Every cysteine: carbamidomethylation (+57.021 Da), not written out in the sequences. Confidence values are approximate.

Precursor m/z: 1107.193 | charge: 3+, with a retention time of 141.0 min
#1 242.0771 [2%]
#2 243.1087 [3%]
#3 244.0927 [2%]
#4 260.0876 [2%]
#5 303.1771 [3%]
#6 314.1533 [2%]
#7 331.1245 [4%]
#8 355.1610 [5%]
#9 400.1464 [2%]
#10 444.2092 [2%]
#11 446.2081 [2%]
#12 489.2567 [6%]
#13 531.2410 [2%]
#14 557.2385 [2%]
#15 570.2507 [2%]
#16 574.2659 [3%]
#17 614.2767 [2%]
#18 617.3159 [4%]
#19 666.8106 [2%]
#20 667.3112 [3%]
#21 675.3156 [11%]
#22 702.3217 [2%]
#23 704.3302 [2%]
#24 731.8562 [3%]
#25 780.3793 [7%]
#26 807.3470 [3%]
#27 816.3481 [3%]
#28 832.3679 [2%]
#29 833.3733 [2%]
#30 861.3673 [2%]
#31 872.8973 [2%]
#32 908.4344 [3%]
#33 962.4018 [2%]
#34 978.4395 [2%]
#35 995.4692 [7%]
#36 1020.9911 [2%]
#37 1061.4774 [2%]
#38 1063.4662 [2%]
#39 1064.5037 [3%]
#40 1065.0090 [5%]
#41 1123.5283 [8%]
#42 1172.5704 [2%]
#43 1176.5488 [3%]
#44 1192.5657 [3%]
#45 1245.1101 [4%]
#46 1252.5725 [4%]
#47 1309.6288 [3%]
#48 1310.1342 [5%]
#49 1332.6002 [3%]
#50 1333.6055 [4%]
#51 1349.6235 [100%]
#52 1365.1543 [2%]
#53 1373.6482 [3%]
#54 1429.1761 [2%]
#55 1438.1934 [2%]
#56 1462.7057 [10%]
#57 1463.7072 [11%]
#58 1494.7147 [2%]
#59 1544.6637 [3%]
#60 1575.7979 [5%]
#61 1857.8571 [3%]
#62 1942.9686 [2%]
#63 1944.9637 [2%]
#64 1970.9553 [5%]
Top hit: VTMNQQEFTLSAGDSLLIPEQSQYQWQR with a sodium ion in place of a proton (+21.982 Da); the site is not settled
P(correct): 90%
Protein: 3-hydroxyanthranilate 3,4-dioxygenase (HAAO, A0A671V7P0)
Protein positions: 242-269
Annotated peaks: 243.1087 (NQ internal); 303.1771 (y2); 314.1533 (b3-H2O); 355.1610 (PEQ internal); 446.2081 (b4); 489.2567 (y3); 557.2385 (b5-NH3); 570.2507 (PEQSQ internal); 574.2659 (b5); 617.3159 (y4); 675.3156 (y10²⁺); 702.3217 (b6); 731.8562 (y11²⁺); 780.3793 (y5); 908.4344 (y6); 978.4395 (b8); 995.4692 (y7); 1020.9911 (y17²⁺); 1061.4774 (b9-H2O); 1064.5037 (y18²⁺); 1065.0090 (y18²⁺ isotope); 1123.5283 (y8); 1192.5657 (b10); 1245.1101 (y21²⁺); 1252.5725 (y9); 1309.6288 (y22²⁺); 1310.1342 (y22²⁺ isotope); 1333.6055 (b12-NH3); 1349.6235 (y10); 1365.1543 (y23-NH3²⁺); 1373.6482 (y23²⁺); 1429.1761 (y24-NH3²⁺); 1462.7057 (y11); 1463.7072 (y11 isotope); 1494.7147 (y25²⁺); 1544.6637 (b14); 1575.7979 (y12); 1857.8571 (b17); 1970.9553 (b18)

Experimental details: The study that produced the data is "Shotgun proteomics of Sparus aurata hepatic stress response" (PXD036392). Sample source (organism): Sparus aurata. Sample conditions: material: liver; trial: net handling; time: 45 days. Digestion: trypsin. What were the spectra measured on? Q Exactive.